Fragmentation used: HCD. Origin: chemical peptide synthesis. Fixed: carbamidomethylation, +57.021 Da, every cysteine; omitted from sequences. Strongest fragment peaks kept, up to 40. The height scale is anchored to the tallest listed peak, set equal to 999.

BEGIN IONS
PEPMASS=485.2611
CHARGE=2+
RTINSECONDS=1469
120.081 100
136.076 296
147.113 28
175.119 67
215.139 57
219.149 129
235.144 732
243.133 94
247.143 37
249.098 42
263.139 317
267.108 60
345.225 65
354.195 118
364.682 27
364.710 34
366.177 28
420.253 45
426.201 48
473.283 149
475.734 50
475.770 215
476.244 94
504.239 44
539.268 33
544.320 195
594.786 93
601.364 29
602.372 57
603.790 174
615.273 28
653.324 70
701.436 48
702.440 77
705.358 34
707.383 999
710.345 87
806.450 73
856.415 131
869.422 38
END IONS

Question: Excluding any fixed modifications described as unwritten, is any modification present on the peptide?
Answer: Negative.

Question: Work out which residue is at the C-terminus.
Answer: R, arginine.

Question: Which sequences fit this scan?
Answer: YVYAQVAR [0.99]

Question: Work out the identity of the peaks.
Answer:
136.076 → imm Y
175.119 → y1
235.144 → a2
263.139 → b2
345.225 → y3
354.195 → y6++
426.201 → b3
473.283 → y4
544.320 → y5
707.383 → y6
806.450 → y7

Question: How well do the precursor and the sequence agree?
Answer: Theory gives m/z 485.2613; the error is then -0.3 ppm.